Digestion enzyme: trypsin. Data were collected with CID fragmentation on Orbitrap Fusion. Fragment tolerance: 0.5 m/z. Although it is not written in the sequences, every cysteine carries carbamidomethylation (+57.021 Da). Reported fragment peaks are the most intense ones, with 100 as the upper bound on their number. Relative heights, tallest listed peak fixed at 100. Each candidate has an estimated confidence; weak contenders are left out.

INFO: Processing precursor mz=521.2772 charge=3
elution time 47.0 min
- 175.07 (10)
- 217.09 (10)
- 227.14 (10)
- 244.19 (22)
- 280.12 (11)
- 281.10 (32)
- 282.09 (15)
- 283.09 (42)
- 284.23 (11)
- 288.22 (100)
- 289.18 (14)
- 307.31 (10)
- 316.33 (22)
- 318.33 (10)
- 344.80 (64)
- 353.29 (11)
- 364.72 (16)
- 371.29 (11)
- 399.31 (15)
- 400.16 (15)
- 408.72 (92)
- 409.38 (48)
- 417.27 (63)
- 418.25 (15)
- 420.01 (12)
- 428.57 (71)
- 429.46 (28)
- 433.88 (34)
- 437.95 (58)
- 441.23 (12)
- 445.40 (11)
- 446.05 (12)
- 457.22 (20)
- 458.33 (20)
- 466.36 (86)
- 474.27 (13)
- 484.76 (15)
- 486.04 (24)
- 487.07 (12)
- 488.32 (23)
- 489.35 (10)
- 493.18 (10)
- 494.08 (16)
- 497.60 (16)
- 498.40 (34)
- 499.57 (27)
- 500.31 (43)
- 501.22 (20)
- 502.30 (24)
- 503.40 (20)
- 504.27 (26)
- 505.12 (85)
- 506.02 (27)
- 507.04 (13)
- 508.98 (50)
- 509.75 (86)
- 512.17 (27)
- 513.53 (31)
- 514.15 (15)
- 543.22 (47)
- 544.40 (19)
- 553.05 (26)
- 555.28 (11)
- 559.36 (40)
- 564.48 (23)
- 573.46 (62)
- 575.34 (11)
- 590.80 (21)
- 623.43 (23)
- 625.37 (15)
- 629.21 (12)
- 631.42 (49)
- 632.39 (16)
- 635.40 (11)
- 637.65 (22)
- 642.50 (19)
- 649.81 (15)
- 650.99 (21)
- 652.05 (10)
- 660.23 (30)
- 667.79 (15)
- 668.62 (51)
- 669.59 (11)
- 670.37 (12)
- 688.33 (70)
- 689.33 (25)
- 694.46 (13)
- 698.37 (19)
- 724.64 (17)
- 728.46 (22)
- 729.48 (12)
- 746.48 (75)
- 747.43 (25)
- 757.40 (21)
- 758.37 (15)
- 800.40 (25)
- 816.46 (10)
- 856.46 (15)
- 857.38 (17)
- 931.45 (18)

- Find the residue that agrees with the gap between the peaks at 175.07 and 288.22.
  The spacing comes out at 113.15. That corresponds to leucine or isoleucine (L/I), residue mass 113.08.

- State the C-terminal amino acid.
  That is arginine (R).

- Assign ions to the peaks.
  288.22 is y2, 408.72 is b7 2+, 466.36 is b8 2+, 746.48 is y6, 688.33 is b6, 344.80 is b6 2+, 417.27 is y3, 573.46 is b10 2+, 437.95 is y7 2+, 631.42 is y5, 559.36 is b5, 660.23 is y11 2+, 689.33 is b6 13C, 747.43 is y6 13C, 502.30 is y8 2+, 488.32 is b4, 244.19 is b2, 931.45 is b8, 632.39 is y5 13C, 399.31 is y3-H2O, 418.25 is y3 13C, 694.46 is b12 2+, 816.46 is b7, 489.35 is b4 13C, 175.07 is y1, 227.14 is b2-NH3

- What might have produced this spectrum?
  - SRPFAEQDLTELR [99%]

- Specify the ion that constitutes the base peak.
  The peak at m/z 288.22 is the ion y2, which here means the last 2 residues (LR), charge 1+.

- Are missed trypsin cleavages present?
  Missed sites: 0.